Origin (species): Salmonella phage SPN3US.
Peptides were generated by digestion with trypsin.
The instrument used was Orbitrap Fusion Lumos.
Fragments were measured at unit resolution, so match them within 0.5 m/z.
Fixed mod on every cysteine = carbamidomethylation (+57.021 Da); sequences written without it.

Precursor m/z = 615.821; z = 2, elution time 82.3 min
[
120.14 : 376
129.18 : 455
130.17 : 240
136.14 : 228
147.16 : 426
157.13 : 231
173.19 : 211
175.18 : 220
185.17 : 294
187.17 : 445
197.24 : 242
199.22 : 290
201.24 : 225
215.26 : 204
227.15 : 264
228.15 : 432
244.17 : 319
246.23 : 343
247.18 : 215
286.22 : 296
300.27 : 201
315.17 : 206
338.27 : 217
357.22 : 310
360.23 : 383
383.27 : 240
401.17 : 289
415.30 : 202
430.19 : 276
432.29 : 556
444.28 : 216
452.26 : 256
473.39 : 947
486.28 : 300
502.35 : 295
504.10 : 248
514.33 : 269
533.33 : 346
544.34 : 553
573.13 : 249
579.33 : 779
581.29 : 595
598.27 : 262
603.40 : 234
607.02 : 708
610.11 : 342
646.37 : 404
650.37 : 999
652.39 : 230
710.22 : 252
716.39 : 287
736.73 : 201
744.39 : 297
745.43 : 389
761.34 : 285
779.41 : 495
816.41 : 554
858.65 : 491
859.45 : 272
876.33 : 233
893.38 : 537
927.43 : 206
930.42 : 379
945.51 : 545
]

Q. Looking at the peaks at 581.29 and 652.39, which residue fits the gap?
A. A residue mass of 71.04, that of alanine (A), matches the observed gap of 71.10.

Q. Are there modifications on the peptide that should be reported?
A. Yes, record cyclisation to pyroglutamate on the N-terminus.

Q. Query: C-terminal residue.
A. Lysine, symbol K.

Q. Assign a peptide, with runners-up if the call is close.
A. [Gln->pyro-Glu]-QLLNEAFGEVK
ID confidence: very high

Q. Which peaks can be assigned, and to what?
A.
120.14	Imm-F
129.18	y1-H2O
147.16	y1
197.24	a2
228.15	y2-H2O
246.23	y2
338.27	b3
432.29	y4
452.26	b4
579.33	y5
581.29	b5
607.02	precursor-H2O++
650.37	y6
652.39	b6
779.41	y7
893.38	y8

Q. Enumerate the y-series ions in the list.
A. y1, y2, y4, y5, y6, y7 and y8.

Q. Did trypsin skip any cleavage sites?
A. None were missed.

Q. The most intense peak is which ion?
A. What appears at m/z 650.37 is y6, namely the last 6 residues (AFGEVK), charge 1+.